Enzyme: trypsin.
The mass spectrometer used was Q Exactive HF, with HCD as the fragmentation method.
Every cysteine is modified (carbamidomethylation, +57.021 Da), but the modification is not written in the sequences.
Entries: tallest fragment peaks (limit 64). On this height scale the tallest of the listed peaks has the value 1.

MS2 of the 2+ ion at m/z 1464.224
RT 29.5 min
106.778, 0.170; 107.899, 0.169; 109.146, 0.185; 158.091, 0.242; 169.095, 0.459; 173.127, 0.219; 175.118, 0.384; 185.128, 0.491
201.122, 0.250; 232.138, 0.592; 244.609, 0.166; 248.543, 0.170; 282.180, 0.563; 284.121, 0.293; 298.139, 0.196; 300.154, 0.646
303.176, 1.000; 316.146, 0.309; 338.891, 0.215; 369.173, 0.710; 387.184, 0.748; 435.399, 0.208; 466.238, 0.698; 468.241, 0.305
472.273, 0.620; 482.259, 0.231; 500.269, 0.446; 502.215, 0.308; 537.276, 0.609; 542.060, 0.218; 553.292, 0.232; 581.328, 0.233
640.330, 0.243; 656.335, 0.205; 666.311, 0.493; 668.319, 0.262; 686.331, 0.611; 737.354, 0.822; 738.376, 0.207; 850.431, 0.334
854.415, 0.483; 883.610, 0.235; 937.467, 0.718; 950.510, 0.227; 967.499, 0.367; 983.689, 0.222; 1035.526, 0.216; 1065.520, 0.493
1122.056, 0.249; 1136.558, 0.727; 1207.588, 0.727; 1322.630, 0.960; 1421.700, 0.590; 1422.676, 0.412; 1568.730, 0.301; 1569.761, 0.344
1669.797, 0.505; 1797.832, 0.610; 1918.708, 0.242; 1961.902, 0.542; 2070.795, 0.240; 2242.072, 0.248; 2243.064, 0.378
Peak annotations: 158.09 [y1-NH3], 169.10 [PA internal], 173.13 [SL-CO internal], 175.12 [y1], 185.13 [b2], 201.12 [SL internal], 232.14 [y2], 282.18 [PAL internal], 284.12 [ADP internal], 298.14 [DSL-H2O internal], 300.15 [b3], 303.18 [y3], 316.15 [DSL internal], 369.17 [b4-H2O], 387.18 [b4], 466.24 [y4], 472.27 [a5], 482.26 [b5-H2O], 500.27 [b5], 537.28 [y5], 553.29 [b6-H2O], 666.31 [y6], 668.32 [b7-H2O], 686.33 [b7], 737.35 [y7], 850.43 [y8], 854.42 [b9], 937.47 [y9], 967.50 [b10], 1065.52 [y10], 1136.56 [y11], 1207.59 [y12], 1322.63 [y13], 1421.70 [y14], 1568.73 [y15], 1669.80 [y16], 1797.83 [y17], 2242.07 [y21], 2243.06 [y21 13C]
Suggested sequence: LADSLADPALYQTFVDAAQSIAEAYAGR
Chance of being right: 99%
Modifications: none; Molecular formula: C130H199N33O44; Calculated monoisotopic mass: 2926.4349 Da; Intensity explained: 77%; Bonds covered: 24 of 27; Measured neutral mass: 2926.433 Da; Order not shown by the fragments: L1-A2, A6-D7, P8-A9